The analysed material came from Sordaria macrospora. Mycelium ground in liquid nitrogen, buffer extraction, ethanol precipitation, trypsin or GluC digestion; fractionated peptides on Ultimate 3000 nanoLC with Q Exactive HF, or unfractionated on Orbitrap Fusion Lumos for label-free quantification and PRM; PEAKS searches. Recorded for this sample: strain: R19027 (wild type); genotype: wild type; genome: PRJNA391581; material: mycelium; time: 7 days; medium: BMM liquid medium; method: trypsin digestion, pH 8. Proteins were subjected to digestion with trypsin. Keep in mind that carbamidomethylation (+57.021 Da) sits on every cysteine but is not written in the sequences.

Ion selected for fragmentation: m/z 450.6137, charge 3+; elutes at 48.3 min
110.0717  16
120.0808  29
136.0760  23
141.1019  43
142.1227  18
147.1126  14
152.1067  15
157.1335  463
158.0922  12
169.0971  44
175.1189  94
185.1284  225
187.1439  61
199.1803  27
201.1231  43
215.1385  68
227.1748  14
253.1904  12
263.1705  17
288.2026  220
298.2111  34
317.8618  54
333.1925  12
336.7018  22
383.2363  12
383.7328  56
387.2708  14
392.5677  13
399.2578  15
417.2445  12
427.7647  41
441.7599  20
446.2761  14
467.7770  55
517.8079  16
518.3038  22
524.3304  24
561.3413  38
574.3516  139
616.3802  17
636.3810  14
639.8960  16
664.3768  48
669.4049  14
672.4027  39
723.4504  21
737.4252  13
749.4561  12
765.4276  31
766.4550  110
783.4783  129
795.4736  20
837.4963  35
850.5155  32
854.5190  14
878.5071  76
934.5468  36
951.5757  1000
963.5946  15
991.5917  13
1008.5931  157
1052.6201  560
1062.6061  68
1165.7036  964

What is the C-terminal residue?
The residue is arginine (R).

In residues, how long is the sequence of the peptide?
Its length is 12 residues.

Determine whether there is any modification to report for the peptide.
The answer is no.

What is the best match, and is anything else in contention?
ALLTPAPLRELR (firm, 99%)

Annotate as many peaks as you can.
141.10 [PA-CO internal]; 157.13 [a2]; 158.09 [y1-NH3]; 169.10 [PA internal]; 175.12 [y1]; 185.13 [b2]; 187.14 [LT-CO internal]; 199.18 [LL-CO internal]; 215.14 [LT internal]; 227.17 [LL internal]; 288.20 [y2]; 298.21 [b3]; 383.24 [y6-H2O^2]; 383.73 [y6-NH3^2]; 399.26 [b4]; 417.24 [y3]; 427.76 [y7^2]; 467.78 [y8-NH3^2]; 517.81 [y9-H2O^2]; 518.30 [y9-NH3^2]; 574.35 [y10-H2O^2]; 639.90 [y11^2]; 664.38 [PAPLRE internal]; 669.40 [y5-NH3]; 766.46 [y6-NH3]; 783.48 [y6]; 837.50 [y7-NH3]; 854.52 [y7]; 934.55 [y8-NH3]; 951.58 [y8]; 1052.62 [y9]; 1165.70 [y10]

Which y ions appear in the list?
y1, y2, y3, y6, y7, y8, y9, y10 and y11.

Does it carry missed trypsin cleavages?
Missed after R9; count 1.

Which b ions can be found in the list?
b2, b3 and b4.

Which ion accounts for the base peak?
Ion y8 is the peak at m/z 951.5757: the last 8 residues (PAPLRELR), charge 1+.